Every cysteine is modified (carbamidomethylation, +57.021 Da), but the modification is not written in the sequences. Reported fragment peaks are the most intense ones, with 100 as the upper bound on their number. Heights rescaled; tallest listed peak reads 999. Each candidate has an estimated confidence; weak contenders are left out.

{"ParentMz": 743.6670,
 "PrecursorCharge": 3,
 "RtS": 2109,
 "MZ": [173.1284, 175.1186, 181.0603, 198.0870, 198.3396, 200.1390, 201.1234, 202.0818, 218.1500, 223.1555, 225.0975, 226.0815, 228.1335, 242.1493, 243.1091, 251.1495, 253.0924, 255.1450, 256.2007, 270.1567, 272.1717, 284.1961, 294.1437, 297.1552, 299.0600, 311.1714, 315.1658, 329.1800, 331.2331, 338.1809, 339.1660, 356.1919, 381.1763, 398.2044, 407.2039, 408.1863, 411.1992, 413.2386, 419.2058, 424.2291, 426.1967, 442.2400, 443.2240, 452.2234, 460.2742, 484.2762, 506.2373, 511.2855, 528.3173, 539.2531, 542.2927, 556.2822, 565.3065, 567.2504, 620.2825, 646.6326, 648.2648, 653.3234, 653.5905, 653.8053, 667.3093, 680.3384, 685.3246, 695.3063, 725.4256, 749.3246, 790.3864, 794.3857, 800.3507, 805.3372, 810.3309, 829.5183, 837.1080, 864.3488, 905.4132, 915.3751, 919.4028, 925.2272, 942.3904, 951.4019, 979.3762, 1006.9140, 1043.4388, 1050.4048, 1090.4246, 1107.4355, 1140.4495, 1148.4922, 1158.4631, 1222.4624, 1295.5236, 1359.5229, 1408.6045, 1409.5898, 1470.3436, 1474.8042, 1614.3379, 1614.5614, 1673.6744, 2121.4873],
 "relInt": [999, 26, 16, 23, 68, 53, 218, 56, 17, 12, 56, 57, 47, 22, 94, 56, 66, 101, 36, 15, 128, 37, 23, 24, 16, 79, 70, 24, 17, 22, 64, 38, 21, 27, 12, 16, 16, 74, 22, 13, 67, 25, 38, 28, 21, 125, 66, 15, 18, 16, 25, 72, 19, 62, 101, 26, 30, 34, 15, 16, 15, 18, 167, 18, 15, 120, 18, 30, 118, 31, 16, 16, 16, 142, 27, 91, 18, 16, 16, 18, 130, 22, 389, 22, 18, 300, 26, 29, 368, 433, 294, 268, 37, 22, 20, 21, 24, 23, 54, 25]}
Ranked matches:
1. SLQNLSNLHDGADDENSM[Oxidation]PR	99%
Elemental formula: C88H141N29O37S
Bond coverage: 16 of 19
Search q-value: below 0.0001
Order taken from the database: S1-L2, S6-L8
What each peak is:
y1: 175.12
y2: 272.17
y3: 419.21
y4: 506.24
y5: 620.28
y6: 749.32
y7: 864.35
y8: 979.38
y9: 1050.40
y10: 1107.44
y11: 1222.46
y12: 1359.52
y15: 1673.67
b2: 201.12
b3: 329.18
b4: 443.22
y2-NH3: 255.15
y4-CH4SO: 442.24
y5-CH4SO: 556.28
y6-CH4SO: 685.32
y7-CH4SO: 800.35
y8-CH4SO: 915.38
y10-CH4SO: 1043.44
y11-CH4SO: 1158.46
y12-CH4SO: 1295.52
y13-CH4SO: 1408.60
y17-NH3^2: 942.39
b3-H2O: 311.17
b4-NH3: 426.20
a2: 173.13
int(NL-CO): 200.14
int(SN): 202.08
int(LH-CO): 223.16
int(HD-CO): 225.10
int(NL): 228.13
int(LQ): 242.15
int(QN): 243.11
int(LH): 251.15
int(HD): 253.09
int(NLS-H2O): 297.16
int(NLS): 315.17
int(LQN): 356.19
int(SNLH): 452.22

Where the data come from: Sample source (organism): Schistosoma mansoni. Sample conditions: material: esophageal fragment; time: adult, 45 days after mouse infection. Proteins were subjected to digestion with trypsin.